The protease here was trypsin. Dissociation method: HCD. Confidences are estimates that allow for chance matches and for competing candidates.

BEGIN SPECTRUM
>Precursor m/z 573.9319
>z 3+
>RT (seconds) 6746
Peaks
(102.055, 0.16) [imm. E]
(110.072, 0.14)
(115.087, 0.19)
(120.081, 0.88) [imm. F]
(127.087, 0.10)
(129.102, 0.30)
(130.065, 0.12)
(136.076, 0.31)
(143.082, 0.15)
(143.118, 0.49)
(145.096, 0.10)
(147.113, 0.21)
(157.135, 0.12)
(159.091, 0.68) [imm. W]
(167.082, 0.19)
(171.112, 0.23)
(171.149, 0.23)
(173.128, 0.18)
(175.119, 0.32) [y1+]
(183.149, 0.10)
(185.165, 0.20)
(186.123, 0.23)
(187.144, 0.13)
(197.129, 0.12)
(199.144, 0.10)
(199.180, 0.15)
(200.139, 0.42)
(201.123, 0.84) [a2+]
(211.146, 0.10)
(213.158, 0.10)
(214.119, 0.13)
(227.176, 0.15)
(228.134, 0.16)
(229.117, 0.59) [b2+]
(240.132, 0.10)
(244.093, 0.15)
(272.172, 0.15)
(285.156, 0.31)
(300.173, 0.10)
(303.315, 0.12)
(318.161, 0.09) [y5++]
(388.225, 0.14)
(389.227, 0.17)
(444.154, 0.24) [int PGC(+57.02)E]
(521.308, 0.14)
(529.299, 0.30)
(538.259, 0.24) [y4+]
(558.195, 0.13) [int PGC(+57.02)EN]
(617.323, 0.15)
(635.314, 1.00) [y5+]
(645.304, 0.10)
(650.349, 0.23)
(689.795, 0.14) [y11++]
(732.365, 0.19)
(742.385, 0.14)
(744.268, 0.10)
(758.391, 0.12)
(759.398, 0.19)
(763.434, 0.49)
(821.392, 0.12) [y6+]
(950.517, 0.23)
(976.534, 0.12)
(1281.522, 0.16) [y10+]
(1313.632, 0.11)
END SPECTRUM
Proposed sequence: DIIPGC(+57.02)ENWPSFER
How sure: near certain, 99%
Elemental formula: C76H110N20O24S
Monoisotopic mass: 1718.7723 Da
Share of listed intensity explained: 38%
Bonds covered: 7 of 13